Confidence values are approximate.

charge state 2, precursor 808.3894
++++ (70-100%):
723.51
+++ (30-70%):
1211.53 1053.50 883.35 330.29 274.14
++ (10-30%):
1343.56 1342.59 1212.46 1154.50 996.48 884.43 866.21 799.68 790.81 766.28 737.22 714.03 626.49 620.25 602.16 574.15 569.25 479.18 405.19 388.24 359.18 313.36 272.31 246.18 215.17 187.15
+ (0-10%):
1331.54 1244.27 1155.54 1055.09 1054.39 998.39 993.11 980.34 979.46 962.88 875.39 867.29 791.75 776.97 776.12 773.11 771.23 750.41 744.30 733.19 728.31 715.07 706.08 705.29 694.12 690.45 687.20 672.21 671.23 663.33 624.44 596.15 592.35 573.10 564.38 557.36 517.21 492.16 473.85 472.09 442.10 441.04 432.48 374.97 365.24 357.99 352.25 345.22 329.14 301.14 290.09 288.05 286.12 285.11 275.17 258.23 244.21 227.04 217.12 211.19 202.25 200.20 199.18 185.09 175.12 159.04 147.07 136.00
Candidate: SWMGTGLC(cam)PGPLSPR [99%]
Monoisotopic mass: 1614.7647 Da; Backbone bonds with an ion: 10 of 14; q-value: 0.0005; Taxon: Homo sapiens; Observed mass: 1614.764 Da; Residues the ladder does not order: S1-W2, P9-G10, P11-L12, S13-P14
Annotation: y7 (723.51); y10 (1053.50); y8 (883.35); b2 (274.14); y12 (1211.53); a2 (246.18); y13 (1342.59); y12 M+1 (1212.46); y9 (996.48); y11 (1154.50); parent-H2O²⁺ (799.68); y13 M+1 (1343.56); y3 (359.18); b6-H2O (602.16); b6 (620.25); y5 (569.25); b3 (405.19); y8 M+1 (884.43); y9-NH3 (979.46); y11 M+1 (1155.54); b7 (733.19); immonium W (159.04); y9-NH3 M+1 (980.34); y1 (175.12); y10 M+1 (1054.39); b8-H2O (875.39)

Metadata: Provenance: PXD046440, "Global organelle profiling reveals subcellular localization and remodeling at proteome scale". Species listed for the study: Homo sapiens and Human coronavirus OC43. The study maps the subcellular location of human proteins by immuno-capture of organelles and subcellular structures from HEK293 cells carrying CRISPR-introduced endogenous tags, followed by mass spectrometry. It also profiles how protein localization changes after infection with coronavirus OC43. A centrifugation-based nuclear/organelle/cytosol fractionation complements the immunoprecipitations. Experimental condition: strain: HEK293; material: cells. The proteins had been digested by trypsin. Spectra from Orbitrap Fusion Lumos, fragmentation method HCD. Low-resolution MS/MS; allow 0.5 m/z on fragment masses.